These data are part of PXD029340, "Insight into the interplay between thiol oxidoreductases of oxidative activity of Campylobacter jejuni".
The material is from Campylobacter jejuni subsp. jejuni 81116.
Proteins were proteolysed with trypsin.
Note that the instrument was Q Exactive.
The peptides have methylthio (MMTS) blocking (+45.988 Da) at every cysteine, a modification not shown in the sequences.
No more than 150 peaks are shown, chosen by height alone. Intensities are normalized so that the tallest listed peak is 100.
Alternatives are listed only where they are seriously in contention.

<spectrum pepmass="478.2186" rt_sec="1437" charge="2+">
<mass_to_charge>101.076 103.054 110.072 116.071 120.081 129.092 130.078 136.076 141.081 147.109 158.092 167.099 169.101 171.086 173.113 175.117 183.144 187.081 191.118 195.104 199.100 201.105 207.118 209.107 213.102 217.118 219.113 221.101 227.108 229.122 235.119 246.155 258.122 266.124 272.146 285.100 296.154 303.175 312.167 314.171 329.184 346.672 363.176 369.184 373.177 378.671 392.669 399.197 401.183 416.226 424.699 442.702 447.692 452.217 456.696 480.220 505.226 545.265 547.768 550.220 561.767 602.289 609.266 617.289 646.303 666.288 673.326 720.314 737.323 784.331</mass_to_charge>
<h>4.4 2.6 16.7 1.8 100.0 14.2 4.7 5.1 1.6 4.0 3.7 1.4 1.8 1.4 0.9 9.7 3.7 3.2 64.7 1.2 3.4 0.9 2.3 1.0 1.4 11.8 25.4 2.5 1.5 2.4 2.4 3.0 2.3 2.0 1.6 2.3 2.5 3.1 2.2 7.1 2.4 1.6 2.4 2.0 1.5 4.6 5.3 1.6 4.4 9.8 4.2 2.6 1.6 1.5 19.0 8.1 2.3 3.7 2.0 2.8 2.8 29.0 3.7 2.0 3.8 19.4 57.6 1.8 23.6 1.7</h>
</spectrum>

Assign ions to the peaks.
120.081 = immonium F, 191.118 = a2, 673.326 = y7-CH4SO, 602.289 = y6-CH4SO, 219.113 = b2, 737.323 = y7, 666.288 = y6, 416.226 = y4-CH4SO, 175.117 = y1, 480.220 = y4, 545.265 = y5-CH4SO, 158.092 = y1-NH3, 609.266 = y5, 246.155 = y2, 442.702 = y8^2, 201.105 = b2-H2O

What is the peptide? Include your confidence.
1. AFAGESM[Oxidation]AR - 99%

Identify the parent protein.
Desulfoferrodoxin FeS4 iron-binding domain-containing protein (E0Z27_01105, A0A5T0IDE0), residues 48 to 56; the same sequence is also encoded elsewhere (other genes: 11).